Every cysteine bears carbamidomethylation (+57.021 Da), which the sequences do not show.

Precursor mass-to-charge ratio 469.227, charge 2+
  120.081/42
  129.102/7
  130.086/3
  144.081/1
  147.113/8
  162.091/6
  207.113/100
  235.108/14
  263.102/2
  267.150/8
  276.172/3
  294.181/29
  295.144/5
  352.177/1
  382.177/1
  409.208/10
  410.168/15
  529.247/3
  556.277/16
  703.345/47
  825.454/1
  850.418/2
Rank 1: SFFFDFK
Match confidence: 99%
Modified residues: none
Formula: C49H60N8O11
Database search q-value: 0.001
From protein: Fatty acid synthase (Fasn, P19096)
Location: 145-151
Measured neutral mass: 936.439 Da
Cleavage: one end was not made by the enzyme
Stretches of unproven order: none
Explained peaks: 120.081 imm. F, 129.102 y1-H2O, 130.086 y1-NH3, 147.113 y1, 207.113 a2, 235.108 b2, 263.102 int. FD, 267.150 int. FF-CO, 276.172 y2-H2O, 294.181 y2, 295.144 int. FF, 352.177 y5++, 382.177 b3, 409.208 y3, 529.247 b4, 556.277 y4, 703.345 y5, 850.418 y6

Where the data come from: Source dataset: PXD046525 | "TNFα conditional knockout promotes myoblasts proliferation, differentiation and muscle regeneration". organism=Mus musculus. The sample: material: primary myoblasts; genotype: floxed control (Tnf flox); time: 2 days differentiation; extract: cytoplasmic protein fraction. Protein cleavage by trypsin. Instrument: Orbitrap Exploris 480, HCD.